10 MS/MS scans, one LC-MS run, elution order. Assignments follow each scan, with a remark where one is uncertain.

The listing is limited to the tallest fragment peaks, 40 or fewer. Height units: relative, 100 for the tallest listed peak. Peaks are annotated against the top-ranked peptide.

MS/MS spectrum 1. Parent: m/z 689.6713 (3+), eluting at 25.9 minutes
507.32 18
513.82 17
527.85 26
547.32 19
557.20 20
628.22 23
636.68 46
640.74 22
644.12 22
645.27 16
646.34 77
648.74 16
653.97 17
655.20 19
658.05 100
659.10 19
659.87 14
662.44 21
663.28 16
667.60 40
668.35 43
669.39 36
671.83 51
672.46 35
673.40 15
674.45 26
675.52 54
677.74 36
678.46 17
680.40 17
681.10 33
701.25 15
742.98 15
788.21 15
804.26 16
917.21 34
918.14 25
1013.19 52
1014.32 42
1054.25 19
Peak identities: 507.32: y9^2+ | 527.85: b7^2+ | 701.25: y6 | 788.21: y7 | 804.26: b5 | 917.21: b6 | 918.14: b6 13C | 1013.19: y9 | 1014.32: y9 13C | 1054.25: b7
Likeliest peptide: (tmt)-NSC(cam)NVLHPQSPNNSNR (90%)
Matched intensity: 23%; Backbone bonds with an ion: 5 of 15; Protein match: Probable helicase senataxin (SETX, Q7Z333); Order not shown by the fragments: N1-V5, P8-Q9, P11-R16

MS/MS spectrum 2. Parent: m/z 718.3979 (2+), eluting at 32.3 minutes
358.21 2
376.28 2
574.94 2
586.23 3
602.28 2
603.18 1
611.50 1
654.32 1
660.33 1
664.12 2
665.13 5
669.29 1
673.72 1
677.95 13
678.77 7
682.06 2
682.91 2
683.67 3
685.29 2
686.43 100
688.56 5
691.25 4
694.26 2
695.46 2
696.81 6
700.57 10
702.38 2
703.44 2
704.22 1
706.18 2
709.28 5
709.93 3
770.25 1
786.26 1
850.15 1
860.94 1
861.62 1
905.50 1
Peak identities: 586.23: b3 | 602.28: y3 | 603.18: y3 13C | 685.29: y4-H2O | 686.43: y4-NH3 | 703.44: y4 | 709.28: parent-H2O^2+
Likeliest peptide: (tmt)-QVEM(ox)TPEK(tmt) (98%)
Matched intensity: 57%; Backbone bonds with an ion: 3 of 7; Protein match: Fanconi anemia group E protein (FANCE, Q9HB96); Order not shown by the fragments: Q1-E3, P6-K8

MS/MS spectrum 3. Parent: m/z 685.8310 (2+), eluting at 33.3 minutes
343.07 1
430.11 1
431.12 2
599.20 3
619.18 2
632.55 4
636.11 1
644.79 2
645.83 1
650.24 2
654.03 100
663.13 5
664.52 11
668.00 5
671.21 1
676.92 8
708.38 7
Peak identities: 663.13: y6 | 676.92: parent-H2O^2+ | 708.38: b4
Likeliest peptide: (tmt)-FSEDGM(ox)VNAR (60%)

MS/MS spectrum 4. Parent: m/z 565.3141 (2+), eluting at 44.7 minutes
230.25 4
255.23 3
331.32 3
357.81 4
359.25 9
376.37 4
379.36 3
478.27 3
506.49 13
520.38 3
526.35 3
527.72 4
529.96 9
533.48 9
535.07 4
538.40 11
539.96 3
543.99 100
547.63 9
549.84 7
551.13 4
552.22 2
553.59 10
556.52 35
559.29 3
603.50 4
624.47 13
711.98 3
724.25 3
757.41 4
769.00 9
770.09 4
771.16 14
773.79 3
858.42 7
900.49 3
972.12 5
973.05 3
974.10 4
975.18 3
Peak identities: 331.32: a1 | 359.25: b1 | 478.27: a2 | 506.49: b2 | 556.52: parent-H2O^2+ | 603.50: b3 | 624.47: y6 | 757.41: b5 | 858.42: b6
Likeliest peptide: (tmt)-EFPPGTPR (99%)
Matched intensity: 26%; Backbone bonds with an ion: 5 of 7; Protein match: DNA-dependent protein kinase catalytic subunit (PRKDC, P78527); Order not shown by the fragments: P4-G5, P7-R8

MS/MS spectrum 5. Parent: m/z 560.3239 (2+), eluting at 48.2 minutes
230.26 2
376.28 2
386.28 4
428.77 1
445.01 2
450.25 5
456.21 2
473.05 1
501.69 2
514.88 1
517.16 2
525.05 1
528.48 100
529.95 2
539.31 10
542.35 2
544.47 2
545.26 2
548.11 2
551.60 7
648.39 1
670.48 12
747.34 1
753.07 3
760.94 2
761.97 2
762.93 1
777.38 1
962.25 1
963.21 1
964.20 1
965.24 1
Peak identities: 450.25: y3 | 551.60: parent-H2O^2+ | 670.48: b4
Likeliest peptide: (tmt)-LLVDQM(ox)R (90%)
Matched intensity: 14%; Backbone bonds with an ion: 1 of 6; Protein match: Integrator complex subunit 8 (INTS8, Q75QN2); Order not shown by the fragments: L1-D4, Q5-R7

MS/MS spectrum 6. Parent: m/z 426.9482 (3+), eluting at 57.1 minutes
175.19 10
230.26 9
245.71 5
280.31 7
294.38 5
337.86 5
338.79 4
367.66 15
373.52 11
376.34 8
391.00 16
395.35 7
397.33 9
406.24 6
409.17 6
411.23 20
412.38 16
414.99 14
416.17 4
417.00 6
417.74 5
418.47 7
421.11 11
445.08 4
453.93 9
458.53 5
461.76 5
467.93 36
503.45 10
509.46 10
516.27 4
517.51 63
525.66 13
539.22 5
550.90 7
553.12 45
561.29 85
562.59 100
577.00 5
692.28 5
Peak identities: 175.19: y1 | 411.23: b3^2+ | 421.11: parent-H2O^3+ | 467.93: b4^2+ | 517.51: b5^2+ | 553.12: b6^2+ | 692.28: y6
Likeliest peptide: (tmt)-K(tmt)SFLVAR (99%)
Matched intensity: 31%; Backbone bonds with an ion: 5 of 6; Protein match: Tyrosine-protein phosphatase non-receptor type 23 (PTPN23, Q9H3S7); Order not shown by the fragments: S2-F3

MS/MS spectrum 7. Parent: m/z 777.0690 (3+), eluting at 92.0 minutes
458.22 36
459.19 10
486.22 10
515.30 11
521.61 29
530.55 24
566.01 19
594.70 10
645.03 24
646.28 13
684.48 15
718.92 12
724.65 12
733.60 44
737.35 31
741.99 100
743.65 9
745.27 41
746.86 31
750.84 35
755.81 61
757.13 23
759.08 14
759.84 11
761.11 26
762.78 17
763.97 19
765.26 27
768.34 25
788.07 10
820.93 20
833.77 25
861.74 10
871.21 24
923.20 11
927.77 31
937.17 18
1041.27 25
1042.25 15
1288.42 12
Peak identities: 458.22: y4 | 459.19: y4 13C | 486.22: b4 | 566.01: b12^2+ | 594.70: b13^2+ | 645.03: b14^2+ | 684.48: b15-H2O^2+ | 737.35: b7 | 788.07: y17-H2O^2+ | 871.21: b19^2+ | 927.77: b20-H2O^2+ | 1041.27: y10 | 1042.25: y10 13C
Likeliest peptide: (tmt)-GAAGPPGPPGAAGTPGLQGMPGER (60%)

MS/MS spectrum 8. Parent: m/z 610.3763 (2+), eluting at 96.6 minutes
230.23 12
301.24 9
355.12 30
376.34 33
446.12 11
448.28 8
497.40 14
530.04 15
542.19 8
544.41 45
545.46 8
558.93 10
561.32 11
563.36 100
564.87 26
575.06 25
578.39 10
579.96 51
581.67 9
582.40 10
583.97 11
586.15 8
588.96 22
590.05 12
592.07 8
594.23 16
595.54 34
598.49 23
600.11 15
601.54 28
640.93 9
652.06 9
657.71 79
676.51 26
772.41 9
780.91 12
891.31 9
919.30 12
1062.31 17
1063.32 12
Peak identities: 301.24: b1 | 376.34: y1 | 448.28: b2 | 544.41: y3 | 563.36: b3 | 601.54: parent-H2O^2+ | 657.71: y4 | 676.51: b4 | 772.41: y5
Likeliest peptide: (tmt)-AFDLPAK(tmt) (99%)
Matched intensity: 41%; Backbone bonds with an ion: 5 of 6; Protein match: Synaptotagmin-6 (SYT6, Q5T7P8); Order not shown by the fragments: P5-A6

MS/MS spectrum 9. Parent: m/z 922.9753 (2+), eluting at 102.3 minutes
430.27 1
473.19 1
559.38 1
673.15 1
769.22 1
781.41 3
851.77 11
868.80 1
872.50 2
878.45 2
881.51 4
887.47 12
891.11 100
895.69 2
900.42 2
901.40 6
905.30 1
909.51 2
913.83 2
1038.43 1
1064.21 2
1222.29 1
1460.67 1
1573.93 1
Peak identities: 430.27: b2 | 781.41: y6 | 909.51: y7 | 1460.67: b10
Likeliest peptide: (tmt)-AEETM(ox)EQPLWIPR (90%)
Matched intensity: 5%; Backbone bonds with an ion: 4 of 12; Protein match: Platelet-activating factor acetylhydrolase 2, cytoplasmic (PAFAH2, Q99487); Order not shown by the fragments: A1-E2, E3-E6, P8-W10, I11-R13

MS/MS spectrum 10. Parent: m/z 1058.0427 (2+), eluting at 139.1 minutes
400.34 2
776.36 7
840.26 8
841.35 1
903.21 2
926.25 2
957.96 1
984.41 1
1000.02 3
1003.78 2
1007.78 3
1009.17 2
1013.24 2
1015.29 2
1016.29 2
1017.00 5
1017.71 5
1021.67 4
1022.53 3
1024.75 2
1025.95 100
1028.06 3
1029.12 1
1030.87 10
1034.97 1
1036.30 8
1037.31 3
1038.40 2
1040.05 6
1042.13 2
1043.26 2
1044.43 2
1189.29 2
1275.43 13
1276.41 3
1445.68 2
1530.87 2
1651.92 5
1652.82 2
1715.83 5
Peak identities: 400.34: b2 | 840.26: y7 | 841.35: y7 13C | 926.25: b7 | 1189.29: y10 | 1275.43: b10 | 1276.41: b10 13C | 1445.68: b12 | 1715.83: y15
Likeliest peptide: (tmt)-GLPQSTISFDGIYANM(ox)R (90%)
Matched intensity: 17%; Backbone bonds with an ion: 4 of 16; Protein match: Ataxin-2 (ATXN2, Q99700); Order not shown by the fragments: G1-L2, P3-I7, S8-D10, G11-I12, Y13-R17

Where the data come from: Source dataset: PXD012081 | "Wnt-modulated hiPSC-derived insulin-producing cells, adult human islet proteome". Sample source (organism): Homo sapiens. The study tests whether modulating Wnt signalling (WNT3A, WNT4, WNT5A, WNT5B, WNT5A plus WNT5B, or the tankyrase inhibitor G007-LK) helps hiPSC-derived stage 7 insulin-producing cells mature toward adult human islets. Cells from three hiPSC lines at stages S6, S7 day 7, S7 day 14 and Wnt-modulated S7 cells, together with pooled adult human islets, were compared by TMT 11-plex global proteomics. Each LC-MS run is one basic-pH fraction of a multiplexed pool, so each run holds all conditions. Recorded for this sample: run type: fraction series; material: hiPSC-derived pancreatic endocrine cells and adult pancreatic islets (mixed in TMT pool); extract: basic pH reversed-phase peptide fraction. Protein digestion was performed with trypsin. Precursors were fragmented using CID; instrument: Orbitrap Fusion. Fragment m/z values are accurate only to about 0.5.